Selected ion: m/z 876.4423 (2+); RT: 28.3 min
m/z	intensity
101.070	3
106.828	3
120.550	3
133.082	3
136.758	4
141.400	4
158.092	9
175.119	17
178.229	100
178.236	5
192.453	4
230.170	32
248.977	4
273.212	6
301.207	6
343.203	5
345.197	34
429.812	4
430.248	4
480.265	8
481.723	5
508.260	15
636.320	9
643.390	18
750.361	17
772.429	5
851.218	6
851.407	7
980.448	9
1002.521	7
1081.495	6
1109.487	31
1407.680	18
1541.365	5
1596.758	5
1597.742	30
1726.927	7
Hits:
1) (tmt)-DYQNTEEVQQLR, 99%
Modifications: a TMT 6/10/11-plex tag on the N-terminus
Elemental formula: C71[13C]4H119N20[15N]O27
Backbone bonds with an ion: 8 of 11
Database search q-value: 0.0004
Protein match: Kinetochore associated 1 (Kntc1, A0A8I6G9X6)
Residues: 675-686
Species: Rattus norvegicus
Annotation:
101.070	3	imm Q
106.828	3	?
120.550	3	?
133.082	3	?
136.758	4	?
141.400	4	?
158.092	9	y1-NH3
175.119	17	y1
178.229	100	?
178.236	5	?
192.453	4	?
230.170	32	cleaved tag
248.977	4	?
273.212	6	?
301.207	6	?
343.203	5	?
345.197	34	b1
429.812	4	?
430.248	4	?
480.265	8	a2
481.723	5	?
508.260	15	b2
636.320	9	b3
643.390	18	y5
750.361	17	b4
772.429	5	y6
851.218	6	?
851.407	7	b5
980.448	9	b6
1002.521	7	y8
1081.495	6	a7
1109.487	31	b7
1407.680	18	y11
1541.365	5	?
1596.758	5	?
1597.742	30	?
1726.927	7	?

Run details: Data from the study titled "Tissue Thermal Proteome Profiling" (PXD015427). Organism(s): Rattus norvegicus. Heated tissue or blood lysates processed with modified SP3, trypsin digestion, TMT10 labelling; shotgun LC-MS/MS on Q Exactive and Orbitrap Fusion Lumos. Proteins were proteolysed with trypsin. MS2 fragmentation method: HCD.